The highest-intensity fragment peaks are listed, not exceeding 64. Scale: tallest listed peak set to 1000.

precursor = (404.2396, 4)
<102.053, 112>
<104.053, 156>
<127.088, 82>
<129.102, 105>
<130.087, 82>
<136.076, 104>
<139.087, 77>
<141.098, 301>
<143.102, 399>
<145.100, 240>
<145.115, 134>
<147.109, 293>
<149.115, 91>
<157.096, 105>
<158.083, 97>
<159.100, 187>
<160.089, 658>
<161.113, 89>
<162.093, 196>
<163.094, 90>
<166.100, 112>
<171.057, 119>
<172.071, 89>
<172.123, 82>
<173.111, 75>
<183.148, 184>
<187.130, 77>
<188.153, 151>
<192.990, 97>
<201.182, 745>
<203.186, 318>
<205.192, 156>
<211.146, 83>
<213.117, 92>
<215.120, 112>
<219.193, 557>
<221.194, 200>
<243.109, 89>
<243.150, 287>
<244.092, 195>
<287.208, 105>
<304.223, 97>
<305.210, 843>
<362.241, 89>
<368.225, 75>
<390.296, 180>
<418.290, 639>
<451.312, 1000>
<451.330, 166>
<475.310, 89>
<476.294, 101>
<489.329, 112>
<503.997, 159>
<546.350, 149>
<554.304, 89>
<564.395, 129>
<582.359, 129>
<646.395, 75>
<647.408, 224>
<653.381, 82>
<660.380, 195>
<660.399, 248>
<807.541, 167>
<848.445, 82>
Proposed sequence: [iTRAQ8plex]-IAGNMGLAMK[iTRAQ8plex]
Confidence: highly likely
Lower-ranked matches: none
Formula: C56[13C]14H124N18[15N]2O18S2; Calculated mass: 1612.9254 Da; Mass error: +2.4 ppm; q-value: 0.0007; Protein: Sterol carrier protein 2 (Scp2, P32020); Stretches of unproven order: M5-G6
Ions assigned: 104.053 (M immonium); 305.210 (intact tag); 390.296 (a1); 418.290 (b1); 451.312 (y1); 489.329 (b2); 546.350 (b3); 582.359 (y2); 653.381 (y3); 660.399 (b4); 848.445 (b6)

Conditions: The sample comes from Mus musculus. enzyme=trypsin. Analysis was carried out on TripleTOF 5600.